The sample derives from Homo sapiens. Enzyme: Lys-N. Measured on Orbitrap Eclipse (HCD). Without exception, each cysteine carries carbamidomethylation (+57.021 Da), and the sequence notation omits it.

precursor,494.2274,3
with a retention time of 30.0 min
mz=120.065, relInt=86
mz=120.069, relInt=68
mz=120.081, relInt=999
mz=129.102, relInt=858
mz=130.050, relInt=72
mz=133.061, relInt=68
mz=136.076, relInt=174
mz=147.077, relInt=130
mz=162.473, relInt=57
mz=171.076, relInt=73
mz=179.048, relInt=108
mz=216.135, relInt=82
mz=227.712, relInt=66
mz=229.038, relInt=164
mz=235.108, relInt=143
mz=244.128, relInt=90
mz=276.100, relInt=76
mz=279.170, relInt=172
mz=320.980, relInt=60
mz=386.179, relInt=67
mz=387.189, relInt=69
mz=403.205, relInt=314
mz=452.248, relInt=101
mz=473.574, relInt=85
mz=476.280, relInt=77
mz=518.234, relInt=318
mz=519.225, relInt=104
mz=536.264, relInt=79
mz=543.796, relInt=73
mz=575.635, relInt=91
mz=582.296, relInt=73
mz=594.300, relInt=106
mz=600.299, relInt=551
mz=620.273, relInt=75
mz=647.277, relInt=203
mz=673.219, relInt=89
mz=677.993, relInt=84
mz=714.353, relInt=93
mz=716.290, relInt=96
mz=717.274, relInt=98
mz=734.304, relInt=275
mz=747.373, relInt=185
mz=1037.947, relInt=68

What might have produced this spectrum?
KALDGDFSEDNRN
Estimated confidence: 99%

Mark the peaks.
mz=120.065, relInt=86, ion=none
mz=120.069, relInt=68, ion=none
mz=120.081, relInt=999, ion=Imm-F
mz=129.102, relInt=858, ion=none
mz=130.050, relInt=72, ion=none
mz=133.061, relInt=68, ion=y1
mz=136.076, relInt=174, ion=none
mz=147.077, relInt=130, ion=none
mz=162.473, relInt=57, ion=none
mz=171.076, relInt=73, ion=none
mz=179.048, relInt=108, ion=none
mz=216.135, relInt=82, ion=none
mz=227.712, relInt=66, ion=none
mz=229.038, relInt=164, ion=none
mz=235.108, relInt=143, ion=int FS
mz=244.128, relInt=90, ion=none
mz=276.100, relInt=76, ion=none
mz=279.170, relInt=172, ion=none
mz=320.980, relInt=60, ion=none
mz=386.179, relInt=67, ion=y3-NH3
mz=387.189, relInt=69, ion=none
mz=403.205, relInt=314, ion=y3
mz=452.248, relInt=101, ion=none
mz=473.574, relInt=85, ion=none
mz=476.280, relInt=77, ion=none
mz=518.234, relInt=318, ion=y4
mz=519.225, relInt=104, ion=none
mz=536.264, relInt=79, ion=none
mz=543.796, relInt=73, ion=none
mz=575.635, relInt=91, ion=none
mz=582.296, relInt=73, ion=b6-H2O
mz=594.300, relInt=106, ion=none
mz=600.299, relInt=551, ion=b6
mz=620.273, relInt=75, ion=none
mz=647.277, relInt=203, ion=y5
mz=673.219, relInt=89, ion=none
mz=677.993, relInt=84, ion=none
mz=714.353, relInt=93, ion=none
mz=716.290, relInt=96, ion=y6-H2O
mz=717.274, relInt=98, ion=y6-NH3
mz=734.304, relInt=275, ion=y6
mz=747.373, relInt=185, ion=b7
mz=1037.947, relInt=68, ion=none

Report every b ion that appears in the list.
b6 and b7.

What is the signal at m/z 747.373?
m/z 747.373 is b7: the first 7 residues (KALDGDF), charge 1+.